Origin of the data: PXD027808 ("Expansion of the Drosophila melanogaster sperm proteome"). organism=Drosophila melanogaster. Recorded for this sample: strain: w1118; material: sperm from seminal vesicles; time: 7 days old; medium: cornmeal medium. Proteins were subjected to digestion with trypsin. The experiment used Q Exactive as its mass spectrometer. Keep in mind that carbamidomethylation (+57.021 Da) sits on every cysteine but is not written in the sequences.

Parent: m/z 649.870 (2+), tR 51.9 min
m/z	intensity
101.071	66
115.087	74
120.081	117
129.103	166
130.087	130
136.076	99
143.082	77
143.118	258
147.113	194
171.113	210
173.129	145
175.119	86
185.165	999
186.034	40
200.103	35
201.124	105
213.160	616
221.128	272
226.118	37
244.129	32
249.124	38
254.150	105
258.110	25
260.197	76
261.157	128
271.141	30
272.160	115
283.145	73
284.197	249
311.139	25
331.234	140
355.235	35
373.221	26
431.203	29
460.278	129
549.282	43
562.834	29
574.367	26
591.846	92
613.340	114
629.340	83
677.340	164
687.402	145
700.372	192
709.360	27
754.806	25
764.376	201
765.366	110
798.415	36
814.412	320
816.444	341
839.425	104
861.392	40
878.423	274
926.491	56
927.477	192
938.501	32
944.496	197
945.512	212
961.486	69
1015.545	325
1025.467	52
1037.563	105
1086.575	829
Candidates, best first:
- LVAAQENLEAIK | 99%
Elemental formula: C57H99N15O19; Share of listed intensity explained: 55%; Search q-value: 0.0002; Protein's organism: Drosophila melanogaster; Measured neutral mass: 1297.725 Da
Assignments: 185.165 is a2 | 1086.575 is y10 | 213.160 is b2 | 816.444 is y7 | 1015.545 is y9 | 284.197 is b3 | 944.496 is y8 | 147.113 is y1 | 927.477 is y8-NH3 | 129.103 is y1-H2O | 687.402 is y6 | 331.234 is y3 | 130.087 is y1-NH3 | 460.278 is y4 | 143.082 is AA internal | 260.197 is y2 | 115.087 is AA-CO internal | 101.071 is imm(Q) | 926.491 is y8-H2O | 355.235 is b4 | 200.103 is AQ internal | 271.141 is AAQ internal | 709.360 is b7-NH3 | 258.110 is QE internal
Likely also present: GITFNSGAM(ox)NLR [z=2] - 171.113 is b2 | 175.119 is y1 | 272.160 is b3 | 549.282 is y4 | 677.340 is y6 | 764.376 is y7